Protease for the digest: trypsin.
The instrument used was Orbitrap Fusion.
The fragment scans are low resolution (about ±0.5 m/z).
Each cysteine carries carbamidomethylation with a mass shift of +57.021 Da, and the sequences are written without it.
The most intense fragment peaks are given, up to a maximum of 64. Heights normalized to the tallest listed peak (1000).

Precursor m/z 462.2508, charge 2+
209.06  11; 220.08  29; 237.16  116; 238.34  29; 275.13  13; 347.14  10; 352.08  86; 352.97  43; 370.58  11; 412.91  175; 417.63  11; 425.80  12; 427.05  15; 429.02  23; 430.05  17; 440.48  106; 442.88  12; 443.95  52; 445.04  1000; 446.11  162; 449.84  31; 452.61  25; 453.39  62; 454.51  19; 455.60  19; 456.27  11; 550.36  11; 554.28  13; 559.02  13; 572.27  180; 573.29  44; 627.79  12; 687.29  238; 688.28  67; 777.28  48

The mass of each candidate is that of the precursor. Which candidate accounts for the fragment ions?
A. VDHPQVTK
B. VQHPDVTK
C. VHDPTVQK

The answer is VHDPTVQK, option C. The matched b and y ions number 6 for A, 4 for B and 9 for C.

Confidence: confident, 99%
Marked peaks: 275.13 y2, 572.27 y5, 687.29 y6, 412.91 y7++, 237.16 b2, 352.08 b3, 777.28 b7, 220.08 b2-NH3, 453.39 precursor-H2O++, 573.29 y5 iso1, 688.28 y6 iso1